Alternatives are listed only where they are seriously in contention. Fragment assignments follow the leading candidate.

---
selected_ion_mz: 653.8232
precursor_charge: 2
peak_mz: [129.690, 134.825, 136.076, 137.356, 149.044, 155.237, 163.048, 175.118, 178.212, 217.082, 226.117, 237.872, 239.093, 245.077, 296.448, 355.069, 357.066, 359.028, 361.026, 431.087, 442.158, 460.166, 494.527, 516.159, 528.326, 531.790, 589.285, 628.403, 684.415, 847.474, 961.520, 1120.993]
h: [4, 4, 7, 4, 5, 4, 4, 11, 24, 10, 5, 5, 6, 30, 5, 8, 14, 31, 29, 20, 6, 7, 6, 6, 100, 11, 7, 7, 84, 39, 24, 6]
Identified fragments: 175.12 y1, 528.33 y4, 684.42 y6, 847.47 y7, 961.52 y8, 531.79 y9^2, 245.08 b2, 460.17 b4, 442.16 b4-18, 217.08 a2, 226.12 PQ internal, 136.08 Imm-Y
Rank 1: DETNYGVPQKR - high
Chemical formula: C55H87N17O20
Theoretical neutral mass: 1305.6313 Da
Error: +0.4 ppm
Matched intensity: 63%
Backbone bonds with an ion: 6 of 10
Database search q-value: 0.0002
Protein match: Small ribosomal subunit protein RACK1 (LOC118272196, A0A2H1WAA4)
Position in protein: 48-58
Organism: Spodoptera frugiperda
Measured neutral mass: 1305.632 Da

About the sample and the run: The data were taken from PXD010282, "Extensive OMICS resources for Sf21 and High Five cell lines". The study's record names Spodoptera frugiperda and Trichoplusia ni. Experimental condition: strain: High Five; material: cells; extract: tryptic peptides, high pH reversed-phase prefractionated; method: MaxQuant Andromeda peak list, HCD FTMS. Proteins were subjected to digestion with trypsin. The software merged each recognised isotope cluster into one peak at charge 1.